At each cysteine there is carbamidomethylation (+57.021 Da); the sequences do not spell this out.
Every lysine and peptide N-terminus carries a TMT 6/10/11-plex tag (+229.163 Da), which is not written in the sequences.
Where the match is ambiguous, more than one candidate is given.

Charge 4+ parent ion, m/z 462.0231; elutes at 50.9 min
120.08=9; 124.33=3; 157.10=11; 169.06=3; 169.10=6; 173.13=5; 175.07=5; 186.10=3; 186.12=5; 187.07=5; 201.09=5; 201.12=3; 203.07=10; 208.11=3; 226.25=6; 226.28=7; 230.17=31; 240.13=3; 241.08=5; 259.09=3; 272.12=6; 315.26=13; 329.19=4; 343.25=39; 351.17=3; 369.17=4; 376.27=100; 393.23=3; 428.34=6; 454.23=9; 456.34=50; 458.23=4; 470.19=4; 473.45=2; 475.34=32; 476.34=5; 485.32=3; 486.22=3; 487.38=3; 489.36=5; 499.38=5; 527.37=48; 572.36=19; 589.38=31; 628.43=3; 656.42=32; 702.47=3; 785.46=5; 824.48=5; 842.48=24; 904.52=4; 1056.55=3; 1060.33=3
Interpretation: LIAEEGVDSLNVK
Confidence in the match: 0.99
Also possible: none
Elemental formula: C76[13C]8H143N17[15N]2O26; Monoisotopic mass: 1844.0661 Da; Cleavages seen: 10 of 12; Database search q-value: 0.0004; From protein: Mitochondrial proton/calcium exchanger protein (LETM1, O95202); Protein positions: 361-373; Species: Homo sapiens; Measured neutral mass: 1844.063 Da
Assignments: internal-GV = 157.10, internal-EG-H2O = 169.06, internal-SL-CO = 173.13, internal-DS-CO = 175.07, internal-EG = 187.07, internal-AE = 201.09, internal-SL = 201.12, internal-DS = 203.07, cleaved tag = 230.17, internal-EE-H2O = 241.08, internal-EE = 259.09, internal-GVD = 272.12, a1 = 315.26, b1 = 343.25, y1 = 376.27, a2 = 428.34, b2 = 456.34, y2 = 475.34, a3 = 499.38, b3 = 527.37, y3-NH3 = 572.36, y3 = 589.38, b4 = 656.42, y4 = 702.47, b5 = 785.46, b6 = 842.48

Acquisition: Taxonomy: Homo sapiens. Digestion was done with trypsin. Fragmentation by HCD; spectra measured on Orbitrap Fusion.